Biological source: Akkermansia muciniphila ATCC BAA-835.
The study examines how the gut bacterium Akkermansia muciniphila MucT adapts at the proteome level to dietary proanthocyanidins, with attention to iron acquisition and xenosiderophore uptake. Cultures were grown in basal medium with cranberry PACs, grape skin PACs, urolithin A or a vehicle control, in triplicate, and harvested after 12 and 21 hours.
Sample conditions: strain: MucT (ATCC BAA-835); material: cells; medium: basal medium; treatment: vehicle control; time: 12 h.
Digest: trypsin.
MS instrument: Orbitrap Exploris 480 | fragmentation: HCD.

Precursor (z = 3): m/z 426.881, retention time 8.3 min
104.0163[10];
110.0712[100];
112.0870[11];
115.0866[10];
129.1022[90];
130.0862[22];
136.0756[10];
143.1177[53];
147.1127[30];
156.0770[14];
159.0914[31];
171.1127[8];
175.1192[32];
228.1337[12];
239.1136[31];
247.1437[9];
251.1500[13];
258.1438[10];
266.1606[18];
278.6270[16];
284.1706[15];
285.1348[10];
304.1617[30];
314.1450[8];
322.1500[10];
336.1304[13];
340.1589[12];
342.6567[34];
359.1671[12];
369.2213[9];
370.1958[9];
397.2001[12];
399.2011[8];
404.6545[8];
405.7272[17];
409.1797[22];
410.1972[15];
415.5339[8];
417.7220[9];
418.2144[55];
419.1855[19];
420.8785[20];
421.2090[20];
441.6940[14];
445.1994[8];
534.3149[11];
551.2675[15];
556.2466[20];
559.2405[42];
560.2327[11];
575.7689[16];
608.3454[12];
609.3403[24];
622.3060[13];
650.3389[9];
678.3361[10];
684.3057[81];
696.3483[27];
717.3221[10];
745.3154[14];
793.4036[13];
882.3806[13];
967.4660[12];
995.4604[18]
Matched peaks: 147.1127 y(1) +K | 284.1706 y(2) +H | 534.3149 y(4) +HI | 417.7220 y(6)^2 +NW | 445.1994 b(3) +C(pam)RN | 559.2405 b(4) +N | 745.3154 b(5) +W | 882.3806 b(6) +H | 441.6940 b(6)^2 | 995.4604 b(7) +I | 129.1022 y(1)-H2O | 130.0862 y(1)-NH3 | 266.1606 y(2)-H2O | 717.3221 a(5) | 967.4660 a(7) | 420.8785 precursor-H2O^3 | 421.2090 precursor-NH3^3 | 110.0712 H immonium | 112.0870 R-NH3 immonium | 159.0914 W immonium
Call: C(pam)RNNWHIHK - fair